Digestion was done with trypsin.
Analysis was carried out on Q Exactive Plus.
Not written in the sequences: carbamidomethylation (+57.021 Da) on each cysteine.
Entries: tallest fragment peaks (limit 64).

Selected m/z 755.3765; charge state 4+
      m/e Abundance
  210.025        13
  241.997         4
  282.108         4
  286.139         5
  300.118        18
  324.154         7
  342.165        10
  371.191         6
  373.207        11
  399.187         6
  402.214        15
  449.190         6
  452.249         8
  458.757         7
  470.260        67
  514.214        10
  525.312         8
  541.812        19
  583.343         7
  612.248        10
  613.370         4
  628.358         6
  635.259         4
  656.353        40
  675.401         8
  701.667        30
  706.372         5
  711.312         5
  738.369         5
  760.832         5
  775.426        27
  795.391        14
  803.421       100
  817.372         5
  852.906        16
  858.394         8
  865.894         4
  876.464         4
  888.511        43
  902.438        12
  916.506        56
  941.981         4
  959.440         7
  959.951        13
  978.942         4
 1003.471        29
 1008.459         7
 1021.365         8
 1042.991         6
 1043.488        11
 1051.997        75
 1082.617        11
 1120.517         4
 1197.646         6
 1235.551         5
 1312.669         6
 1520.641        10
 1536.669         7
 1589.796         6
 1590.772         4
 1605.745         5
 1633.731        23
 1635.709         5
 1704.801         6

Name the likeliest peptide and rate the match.
GRPITMFIPSDVDNYDDIRTELPPEK
Reliability: near certain

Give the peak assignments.
373.207 is y3+; 470.260 is y4+; 583.343 is y5+; 1082.617 is y9+; 541.812 is y9++; 1197.646 is y10+; 1312.669 is y11+; 738.369 is y12++; 795.391 is y13++; 1704.801 is y14+; 852.906 is y14++; 902.438 is y15++; 959.951 is y16++; 1003.471 is y17++; 1051.997 is y18++; 701.667 is y18+++; 525.312 is b5+; 656.353 is b6+; 803.421 is b7+; 402.214 is b7++; 916.506 is b8+; 458.757 is b8++; 452.249 is y4-H2O+; 1042.991 is y18-H2O++; 1043.488 is y18-NH3++; 628.358 is a6+; 775.426 is a7+; 888.511 is a8+; 282.108 is internal PSD-H2O; 300.118 is internal PSD; 324.154 is internal PPE; 399.187 is internal PSDV; 514.214 is internal PSDVD